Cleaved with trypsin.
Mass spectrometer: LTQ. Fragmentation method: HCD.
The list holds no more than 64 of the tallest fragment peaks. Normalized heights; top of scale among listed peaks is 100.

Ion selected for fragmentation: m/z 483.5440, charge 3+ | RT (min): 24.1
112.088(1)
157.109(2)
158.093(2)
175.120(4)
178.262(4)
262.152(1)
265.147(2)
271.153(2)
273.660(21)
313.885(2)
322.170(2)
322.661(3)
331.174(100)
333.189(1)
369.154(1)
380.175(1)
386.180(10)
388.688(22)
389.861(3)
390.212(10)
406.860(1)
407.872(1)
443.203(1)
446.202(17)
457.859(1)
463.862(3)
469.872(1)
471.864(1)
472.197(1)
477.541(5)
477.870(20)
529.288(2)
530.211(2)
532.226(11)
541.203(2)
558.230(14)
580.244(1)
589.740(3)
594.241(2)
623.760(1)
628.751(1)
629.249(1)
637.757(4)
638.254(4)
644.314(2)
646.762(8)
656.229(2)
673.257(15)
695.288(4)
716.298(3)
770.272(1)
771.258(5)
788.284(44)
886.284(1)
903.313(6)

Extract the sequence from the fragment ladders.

The neutral mass is 1447.610 Da for the 3+ precursor at m/z 483.5440.

With water plus a proton (19.018) as the starting point, the y ladder from the C-terminus reads:
y1 175.120: +156.102 = R
y2 262.152: +87.032 = S
y3 333.189: +71.037 = A
y4 390.212: +57.023 = G
Interval from the last y ion to the full peptide (MH+): 1058.41 = a gap (residues unknown)

b ions in order from the N-terminus, measured from a proton (1.007):
b2 271.153: +270.146 = a mass that would fit N + R
b3 386.180: +115.027 = D
b4 443.203: +57.023 = G
b5 558.230: +115.027 = D
b6 673.257: +115.027 = D
b7 788.284: +115.027 = D
b8 903.313: +115.029 = D

Between the cleavages of b 903.313 and y 390.212, by the precursor mass: 156.10 = R

Together the steps give [270.146 Da]DGDDDDRGASR, with each open stretch written as its mass.

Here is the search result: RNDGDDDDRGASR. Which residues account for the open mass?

Gap 270.146 -> RN (270.144)
The whole peptide comes to 1447.604 Da, against 1447.610 measured.

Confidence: almost certain, 99%
Peaks accounted for: 175.120 y1; 262.152 y2; 333.189 y3; 390.212 y4; 273.660 y5++; 331.174 y6++; 388.688 y7++; 446.202 y8++; 532.226 y10++; 589.740 y11++; 646.762 y12++; 271.153 b2; 386.180 b3; 443.203 b4; 558.230 b5; 673.257 b6; 788.284 b7; 903.313 b8; 530.211 b9++; 594.241 b11++; 637.757 b12++; 157.109 y1-H2O; 158.093 y1-NH3; 529.288 y5-NH3; 265.147 y5-NH3++; 644.314 y6-NH3; 322.170 y6-H2O++; 322.661 y6-NH3++; 380.175 y7-NH3++; 638.254 y12-NH3++; 369.154 b3-NH3; 541.203 b5-NH3; 656.229 b6-NH3; 770.272 b7-H2O; 771.258 b7-NH3; 886.284 b8-NH3; 628.751 b12-H2O++; 629.249 b12-NH3++; 477.541 p-H2O+++; 477.870 p-NH3+++; 112.088 R-NH3 immonium